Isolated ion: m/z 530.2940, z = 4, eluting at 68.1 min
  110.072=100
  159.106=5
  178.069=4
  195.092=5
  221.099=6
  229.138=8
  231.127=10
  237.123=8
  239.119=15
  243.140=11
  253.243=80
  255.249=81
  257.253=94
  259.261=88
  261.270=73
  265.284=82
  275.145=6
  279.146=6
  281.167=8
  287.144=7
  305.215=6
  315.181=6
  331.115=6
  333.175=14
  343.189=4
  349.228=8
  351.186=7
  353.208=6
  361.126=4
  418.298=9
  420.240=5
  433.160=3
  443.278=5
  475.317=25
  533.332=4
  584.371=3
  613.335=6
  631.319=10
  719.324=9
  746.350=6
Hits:
1. (+304.21)-LGHAEQK(+304.21)DEMVPR (confidence 90%)
PTMs: a TMTpro tag on the N-terminus and a TMTpro tag on K7
Calculated mass: 2117.1549 Da
Matched intensity: 19%
Bonds covered: 4 of 12
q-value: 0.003
Assigned peaks: 110.072: imm(H), 475.317: b_2, 631.319: y_5, 418.298: b_1, 746.350: y_6, 305.215: cleaved tag

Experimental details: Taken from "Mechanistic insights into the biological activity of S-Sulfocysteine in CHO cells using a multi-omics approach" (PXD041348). Organism(s): Cricetulus griseus. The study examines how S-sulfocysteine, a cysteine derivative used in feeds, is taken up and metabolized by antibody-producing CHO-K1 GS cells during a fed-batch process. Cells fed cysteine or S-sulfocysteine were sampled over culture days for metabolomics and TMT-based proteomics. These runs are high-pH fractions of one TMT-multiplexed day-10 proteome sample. Sample conditions: run type: fraction series; strain: CHO-K1 GS; material: cells; extract: tryptic peptides, high pH reversed-phase fraction; fraction: fraction 3. Proteins were proteolysed with trypsin. Instrument used: timsTOF Pro.